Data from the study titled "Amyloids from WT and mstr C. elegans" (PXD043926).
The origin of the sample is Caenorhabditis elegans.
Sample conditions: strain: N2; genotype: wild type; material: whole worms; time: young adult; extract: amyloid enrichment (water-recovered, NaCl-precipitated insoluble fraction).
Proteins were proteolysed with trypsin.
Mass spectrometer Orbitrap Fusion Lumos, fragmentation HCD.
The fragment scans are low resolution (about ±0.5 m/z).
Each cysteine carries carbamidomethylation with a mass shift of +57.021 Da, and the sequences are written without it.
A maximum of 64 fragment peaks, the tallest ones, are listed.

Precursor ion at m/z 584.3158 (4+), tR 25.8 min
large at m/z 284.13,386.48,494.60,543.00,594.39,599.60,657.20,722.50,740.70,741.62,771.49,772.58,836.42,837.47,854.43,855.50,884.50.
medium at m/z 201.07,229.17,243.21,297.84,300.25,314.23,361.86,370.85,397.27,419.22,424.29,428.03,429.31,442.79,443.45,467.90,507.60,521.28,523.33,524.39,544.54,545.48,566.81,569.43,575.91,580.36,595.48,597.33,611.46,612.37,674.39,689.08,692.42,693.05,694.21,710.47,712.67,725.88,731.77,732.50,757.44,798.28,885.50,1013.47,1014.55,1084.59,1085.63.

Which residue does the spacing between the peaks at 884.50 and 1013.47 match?
Taking the difference yields 128.97, in agreement with glutamate (E), residue mass 129.04.

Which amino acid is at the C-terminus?
The residue is arginine (R).

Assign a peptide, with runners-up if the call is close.
EGVRVAQNPADLAELPEEKIR, 0.99

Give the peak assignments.
b7(2+) = 370.85, y6(2+) = 386.48, b4-18 = 424.29, b8(2+) = 428.03, y7(2+) = 442.79, y13(3+) = 494.60, b5-18 = 523.33, y9(2+) = 543.00, b11(2+) = 569.43, b6-18 = 594.39, b6-18 13C = 595.48, y10(2+) = 599.60, b6 = 612.37, y11(2+) = 657.20, y5 = 674.39, y12(2+) = 692.42, b14(2+) = 725.88, y13(2+) = 740.70, y6 = 771.49, y6 13C = 772.58, y14(2+) = 798.28, b8-18 = 836.42, b8-17 = 837.47, b8 = 854.43, b8 13C = 855.50, y7 = 884.50, y7 13C = 885.50, y8 = 1013.47, y8 13C = 1014.55, y9 = 1084.59, y9 13C = 1085.63

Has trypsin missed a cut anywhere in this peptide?
2; cleavage was missed after R4 and K19.